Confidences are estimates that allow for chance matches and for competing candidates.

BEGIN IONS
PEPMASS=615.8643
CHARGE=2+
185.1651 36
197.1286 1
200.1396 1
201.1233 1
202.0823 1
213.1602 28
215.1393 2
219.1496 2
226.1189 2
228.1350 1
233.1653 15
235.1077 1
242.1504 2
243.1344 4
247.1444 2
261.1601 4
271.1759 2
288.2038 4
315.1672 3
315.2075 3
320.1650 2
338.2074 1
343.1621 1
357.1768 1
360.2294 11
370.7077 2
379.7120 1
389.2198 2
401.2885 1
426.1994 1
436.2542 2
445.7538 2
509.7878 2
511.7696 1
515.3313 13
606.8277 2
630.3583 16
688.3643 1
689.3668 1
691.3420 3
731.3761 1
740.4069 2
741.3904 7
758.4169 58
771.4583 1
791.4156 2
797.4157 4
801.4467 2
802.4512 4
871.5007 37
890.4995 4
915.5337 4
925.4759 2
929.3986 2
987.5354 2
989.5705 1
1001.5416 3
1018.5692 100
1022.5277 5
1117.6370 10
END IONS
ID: IVFIQDNIIR, probability 0.99
PTMs: none; Elemental formula: C57H95N15O15; Calculated monoisotopic mass: 1229.7132 Da; Precursor error: +0.7 ppm; Intensity explained: 84%; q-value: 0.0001; Neutral mass: 1229.714 Da
Fragment assignments: 1018.5692: y8 | 758.4169: y6 | 871.5007: y7 | 185.1651: a2 | 213.1602: b2 | 630.3583: y5 | 233.1653: int(FI-CO) | 515.3313: y4 | 360.2294: b3 | 1117.6370: y9 | 741.3904: y6-NH3 | 261.1601: int(FI) | 288.2038: y2 | 1001.5416: y8-NH3 | 219.1496: int(VF-CO) | 247.1444: int(VF) | 436.2542: y7++ | 271.1759: y2-NH3 | 740.4069: y6-H2O | 370.7077: y6-H2O++ | 509.7878: y8++ | 242.1504: int(IQ) | 389.2198: int(FIQ) | 379.7120: y6++ | 401.2885: y3 | 343.1621: int(DNI) | 357.1768: int(IQD) | 200.1396: int(NI-CO) | 228.1350: int(NI)

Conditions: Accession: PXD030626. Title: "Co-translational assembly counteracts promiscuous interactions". The sample material stems from Saccharomyces cerevisiae. Proteolytic enzyme: trypsin. Measured on Orbitrap Fusion Lumos. Where isotope peaks gave a fragment's charge, it was converted to its singly charged m/z.